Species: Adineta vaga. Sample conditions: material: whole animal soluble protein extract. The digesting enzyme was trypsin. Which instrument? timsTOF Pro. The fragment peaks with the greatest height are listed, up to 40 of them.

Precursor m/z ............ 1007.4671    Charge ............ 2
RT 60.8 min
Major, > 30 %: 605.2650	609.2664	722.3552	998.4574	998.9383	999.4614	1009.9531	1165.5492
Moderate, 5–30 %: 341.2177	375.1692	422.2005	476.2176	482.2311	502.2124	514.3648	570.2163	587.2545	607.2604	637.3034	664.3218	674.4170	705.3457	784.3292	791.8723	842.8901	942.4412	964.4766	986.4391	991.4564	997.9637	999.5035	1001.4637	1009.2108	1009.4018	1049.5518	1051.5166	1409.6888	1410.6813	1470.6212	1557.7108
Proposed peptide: MKDTEPFNSELLSSMER
Conf.: near certain
PTMs: none; Formula: C84H136N22O31S2; Precursor error: +0.7 ppm; Matched intensity: 52%; Cleavages seen: 8 of 16; Precursor neutral mass: 2012.920 Da
Labelled peaks:
ion	m/z
b3	375.17
b4	476.22
b5-H2O	587.25
b5	605.27
y5	609.27
y12^2	705.35
y6	722.36
y8	964.48
parent-H2O^2	998.46
parent-NH3^2	998.94
y9	1051.52
y10	1165.55
y12	1409.69
y12 isotope	1410.68